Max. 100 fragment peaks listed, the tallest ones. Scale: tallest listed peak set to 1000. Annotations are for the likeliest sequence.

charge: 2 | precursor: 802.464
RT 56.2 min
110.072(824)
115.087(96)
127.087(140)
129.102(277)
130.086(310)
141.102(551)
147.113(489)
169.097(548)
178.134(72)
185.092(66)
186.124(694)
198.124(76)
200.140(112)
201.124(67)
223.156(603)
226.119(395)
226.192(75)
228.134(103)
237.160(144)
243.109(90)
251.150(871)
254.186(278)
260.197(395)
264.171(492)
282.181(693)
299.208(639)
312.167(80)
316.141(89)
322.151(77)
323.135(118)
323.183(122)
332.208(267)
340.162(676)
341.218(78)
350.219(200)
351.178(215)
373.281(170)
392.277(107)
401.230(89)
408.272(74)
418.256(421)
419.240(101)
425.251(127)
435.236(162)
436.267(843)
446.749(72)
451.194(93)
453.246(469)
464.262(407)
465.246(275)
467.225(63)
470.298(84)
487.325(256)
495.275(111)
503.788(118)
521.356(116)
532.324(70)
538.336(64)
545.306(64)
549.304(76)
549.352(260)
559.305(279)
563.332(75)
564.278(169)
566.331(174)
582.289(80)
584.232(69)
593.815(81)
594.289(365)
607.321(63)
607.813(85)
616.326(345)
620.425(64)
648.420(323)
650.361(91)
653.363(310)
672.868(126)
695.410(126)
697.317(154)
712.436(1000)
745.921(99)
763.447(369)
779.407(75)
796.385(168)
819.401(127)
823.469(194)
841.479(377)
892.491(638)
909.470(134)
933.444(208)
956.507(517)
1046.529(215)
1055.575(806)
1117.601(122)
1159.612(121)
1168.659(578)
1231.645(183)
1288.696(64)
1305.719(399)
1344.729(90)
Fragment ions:
- 147.11: y1
- 260.20: y2
- 373.28: y3
- 487.33: y4
- 712.44: y6
- 841.48: y7
- 956.51: y8
- 1055.58: y9
- 1168.66: y10
- 1305.72: y11
- 653.36: y11^2
- 745.92: y12^2
- 299.21: b2
- 436.27: b3
- 549.35: b4
- 648.42: b5
- 763.45: b6
- 892.49: b7
- 446.75: b7^2
- 495.28: b8^2
- 1117.60: b9
- 559.31: b9^2
- 1231.65: b10
- 616.33: b10^2
- 1344.73: b11
- 672.87: b11^2
- 129.10: y1-H2O
- 130.09: y1-NH3
- 470.30: y4-NH3
- 695.41: y6-NH3
- 823.47: y7-H2O
- 1288.70: y11-NH3
- 282.18: b2-NH3
- 418.26: b3-H2O
- 419.24: b3-NH3
- 532.32: b4-NH3
- 607.32: b10-H2O^2
- 607.81: b10-NH3^2
- 408.27: a3
- 521.36: a4
- 620.43: a5
- 198.12: int PQ-CO
- 200.14: int NL-CO
- 223.16: int HL-CO
- 226.12: int PQ
- 228.13: int NL
- 243.11: int QN
- 251.15: int HL
- 323.18: int K(cam)H
- 340.16: int PQN
- 341.22: int NLI
- 350.22: int HLV
- 453.25: int PQNL
- 465.25: int HLVD
- 566.33: int PQNLI
- 110.07: immonium H
Peptide matches:
#1 LK(cam)HLVDEPQNLIK	moderate, 70%
#2 none of these	very weak, 30%

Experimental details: The sample was sourced from Mus musculus. Conditions of this sample: strain: C57BL/6J; material: isolated lung alveolar type 2 cells; genotype: Sftpc I73T knock-in with Emc3 deletion in AT2 cells (I73T/CreERT;Emc3 flox/flox). Protease for the digest: trypsin. Mass spectrometer Q Exactive HF, fragmentation HCD.